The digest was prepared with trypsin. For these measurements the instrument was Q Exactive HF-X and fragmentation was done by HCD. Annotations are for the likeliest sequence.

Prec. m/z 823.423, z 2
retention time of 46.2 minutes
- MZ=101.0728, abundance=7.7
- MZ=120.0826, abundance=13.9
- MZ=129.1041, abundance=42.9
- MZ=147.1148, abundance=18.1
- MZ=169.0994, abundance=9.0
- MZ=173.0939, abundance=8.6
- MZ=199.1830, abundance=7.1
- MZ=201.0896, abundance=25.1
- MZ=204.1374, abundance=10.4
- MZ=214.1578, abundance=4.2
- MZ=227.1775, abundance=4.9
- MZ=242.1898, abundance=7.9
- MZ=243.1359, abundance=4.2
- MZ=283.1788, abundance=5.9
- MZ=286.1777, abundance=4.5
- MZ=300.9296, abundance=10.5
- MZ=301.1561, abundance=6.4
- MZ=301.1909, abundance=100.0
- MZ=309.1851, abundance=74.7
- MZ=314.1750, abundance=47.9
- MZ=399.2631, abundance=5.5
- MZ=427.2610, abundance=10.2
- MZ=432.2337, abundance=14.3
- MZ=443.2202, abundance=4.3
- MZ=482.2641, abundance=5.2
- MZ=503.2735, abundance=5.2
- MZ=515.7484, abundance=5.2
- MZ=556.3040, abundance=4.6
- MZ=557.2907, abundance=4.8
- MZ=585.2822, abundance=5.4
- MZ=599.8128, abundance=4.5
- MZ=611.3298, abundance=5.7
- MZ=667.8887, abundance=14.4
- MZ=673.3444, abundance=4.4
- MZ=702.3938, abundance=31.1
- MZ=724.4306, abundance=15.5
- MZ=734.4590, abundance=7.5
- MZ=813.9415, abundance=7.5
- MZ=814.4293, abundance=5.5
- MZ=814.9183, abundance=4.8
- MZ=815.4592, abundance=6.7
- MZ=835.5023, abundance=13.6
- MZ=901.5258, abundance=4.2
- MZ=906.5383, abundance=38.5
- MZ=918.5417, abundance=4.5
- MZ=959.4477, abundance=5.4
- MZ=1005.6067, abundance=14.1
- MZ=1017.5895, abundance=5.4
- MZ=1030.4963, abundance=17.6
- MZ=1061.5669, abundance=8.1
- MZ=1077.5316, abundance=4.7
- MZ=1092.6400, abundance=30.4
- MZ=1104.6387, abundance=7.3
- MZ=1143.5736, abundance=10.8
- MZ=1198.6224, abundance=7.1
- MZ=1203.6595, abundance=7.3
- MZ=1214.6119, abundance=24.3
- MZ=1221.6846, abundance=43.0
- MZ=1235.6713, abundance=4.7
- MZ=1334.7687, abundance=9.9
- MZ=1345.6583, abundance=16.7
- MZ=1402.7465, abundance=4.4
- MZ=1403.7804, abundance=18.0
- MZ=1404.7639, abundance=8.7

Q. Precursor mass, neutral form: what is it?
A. 1644.831 Da = 2 × (m/z − 1.00728).

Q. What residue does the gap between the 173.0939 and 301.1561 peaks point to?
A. The observed gap, 128.0622, agrees with the residue mass of glutamine (Q), 128.0586.

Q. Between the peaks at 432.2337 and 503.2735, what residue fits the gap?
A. Delta = 71.0398; match: alanine (A) (residue mass 71.0371).

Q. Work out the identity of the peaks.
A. 147.11 (y(1) +K); 204.14 (y(2) +G); 301.19 (y(3) +P); 432.23 (y(4) +M); 503.27 (y(5) +A); 901.53 (y(9)); 1061.57 (y(10) +C[+57.0215]); 1198.62 (y(11) +H); 599.81 (y(11)^2); 673.34 (y(12)^2 +F); 173.09 (b(2) +TA); 301.16 (b(3) +Q); 585.28 (b(5) +FH); 959.45 (b(8) +C[+57.0215]TL); 1030.50 (b(9) +A); 515.75 (b(9)^2); 1143.57 (b(10) +L); 1214.61 (b(11) +A); 1345.66 (b(12) +M); 129.10 (y(1)-H2O); 283.18 (y(3)-H2O); 557.29 (a(5)); 814.43 (precursor-H2O^2); 814.92 (precursor-NH3^2); 286.18 (int(TLA)); 399.26 (int(TLAL)); 101.07 (imm. Q); 120.08 (imm. F)

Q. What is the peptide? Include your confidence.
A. TAQFHC[+57.0215]TLALAMPGK, 0.99